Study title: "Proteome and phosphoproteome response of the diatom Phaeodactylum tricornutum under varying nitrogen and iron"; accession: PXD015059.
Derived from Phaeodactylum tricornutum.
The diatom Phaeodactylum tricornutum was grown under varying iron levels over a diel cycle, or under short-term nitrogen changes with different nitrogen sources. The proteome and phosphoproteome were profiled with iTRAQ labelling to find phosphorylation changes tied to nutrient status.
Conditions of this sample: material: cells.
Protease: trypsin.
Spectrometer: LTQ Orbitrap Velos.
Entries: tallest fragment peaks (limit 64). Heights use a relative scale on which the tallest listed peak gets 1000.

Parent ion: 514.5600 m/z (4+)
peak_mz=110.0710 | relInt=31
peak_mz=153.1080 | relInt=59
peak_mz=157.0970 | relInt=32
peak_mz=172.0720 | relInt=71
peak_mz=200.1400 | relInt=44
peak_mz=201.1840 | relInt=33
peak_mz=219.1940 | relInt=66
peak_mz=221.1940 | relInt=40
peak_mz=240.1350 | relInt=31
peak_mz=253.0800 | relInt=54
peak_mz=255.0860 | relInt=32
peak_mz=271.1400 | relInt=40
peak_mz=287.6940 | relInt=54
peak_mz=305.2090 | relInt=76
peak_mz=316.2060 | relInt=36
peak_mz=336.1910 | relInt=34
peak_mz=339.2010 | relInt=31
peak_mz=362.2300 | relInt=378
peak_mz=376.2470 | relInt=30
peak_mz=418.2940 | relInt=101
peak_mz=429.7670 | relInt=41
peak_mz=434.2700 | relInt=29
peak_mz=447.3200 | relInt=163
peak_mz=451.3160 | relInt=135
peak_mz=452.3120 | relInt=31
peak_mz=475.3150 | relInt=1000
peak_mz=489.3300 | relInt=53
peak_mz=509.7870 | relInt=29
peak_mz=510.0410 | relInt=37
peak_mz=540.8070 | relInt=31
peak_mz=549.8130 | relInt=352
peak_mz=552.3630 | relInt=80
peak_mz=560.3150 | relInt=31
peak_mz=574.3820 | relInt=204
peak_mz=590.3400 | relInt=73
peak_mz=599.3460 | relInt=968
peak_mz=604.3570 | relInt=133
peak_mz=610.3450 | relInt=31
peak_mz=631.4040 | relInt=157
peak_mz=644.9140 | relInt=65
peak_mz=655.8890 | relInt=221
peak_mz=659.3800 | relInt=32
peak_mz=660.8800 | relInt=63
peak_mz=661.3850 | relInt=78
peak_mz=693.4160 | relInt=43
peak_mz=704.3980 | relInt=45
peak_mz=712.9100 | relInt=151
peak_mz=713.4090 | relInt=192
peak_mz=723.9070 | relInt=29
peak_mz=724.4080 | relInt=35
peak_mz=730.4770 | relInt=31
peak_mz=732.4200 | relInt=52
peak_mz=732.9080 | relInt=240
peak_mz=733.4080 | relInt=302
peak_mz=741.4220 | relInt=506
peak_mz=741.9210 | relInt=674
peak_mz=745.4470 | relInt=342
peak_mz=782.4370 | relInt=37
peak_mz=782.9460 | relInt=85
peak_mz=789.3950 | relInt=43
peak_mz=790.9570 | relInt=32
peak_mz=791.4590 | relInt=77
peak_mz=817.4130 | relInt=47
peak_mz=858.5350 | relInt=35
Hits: {"[iTRAQ8plex]-GIVGNIVNRFETK[iTRAQ8plex]": "very strong"}
Formula: C78[13C]14H155N25[15N]2O25
Calculated mass: 2054.2098 Da
Matched intensity: 79%
Bonds covered: 9 of 12
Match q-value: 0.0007
Source protein: Nucleoside diphosphate kinase (PTTT1_LOCUS2227, A0A8J9X2K0)
Taxon: Phaeodactylum tricornutum
Labelled peaks: b2 = 475.3150 | y7^2 = 599.3460 | y10^2 iso1 = 741.9210 | y10^2 = 741.4220 | b1 = 362.2300 | y6^2 = 549.8130 | b5 = 745.4470 | y10-NH3^2 iso1 = 733.4080 | y10-NH3^2 = 732.9080 | y8^2 = 655.8890 | b3 = 574.3820 | y9^2 iso1 = 713.4090 | a2 = 447.3200 | b4 = 631.4040 | y9^2 = 712.9100 | y1 = 451.3160 | y2 = 552.3630 | whole tag = 305.2090 | y7-H2O^2 = 590.3400 | int. GN = 172.0720 | y10-H2O^2 = 732.4200 | y9-NH3^2 = 704.3980 | int. VGN = 271.1400 | y11-NH3^2 = 782.4370 | b6 = 858.5350 | y11^2 = 790.9570 | int. VG = 157.0970 | y6-H2O^2 = 540.8070